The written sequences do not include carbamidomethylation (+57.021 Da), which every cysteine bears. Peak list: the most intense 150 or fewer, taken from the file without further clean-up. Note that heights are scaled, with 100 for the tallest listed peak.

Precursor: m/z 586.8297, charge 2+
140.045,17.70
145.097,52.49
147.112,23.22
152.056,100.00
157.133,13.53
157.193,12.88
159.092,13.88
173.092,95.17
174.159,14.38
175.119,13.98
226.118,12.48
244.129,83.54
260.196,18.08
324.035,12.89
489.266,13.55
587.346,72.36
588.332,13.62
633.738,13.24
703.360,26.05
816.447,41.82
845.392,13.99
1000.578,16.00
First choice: TAALLDVNDLK
Match probability: 99%
Could also be: none found
Modified residues: none; Elemental formula: C51H89N13O18; Monoisotopic mass: 1171.6449 Da; Matched intensity: 53%; Bond coverage: 7 of 10; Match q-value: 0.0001; Taxon: Caenorhabditis elegans; Residues whose order the peaks leave open: T1-A2, D6-V7, N8-D9
Annotation: a2 at 145.097 | y1 at 147.112 | b2 at 173.092 | b3-H2O at 226.118 | b3 at 244.129 | y2 at 260.196 | y4 at 489.266 | y6 at 703.360 | y7 at 816.447

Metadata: Organism of origin: Caenorhabditis elegans. The sample: material: whole worm lysate, RNA bait pulldown; time: gravid adult; medium: NGM plates with E. coli HB101. The proteins had been digested by trypsin. Measurements were performed with Q Exactive as the instrument. Note that fragments of known charge are reported as if singly charged.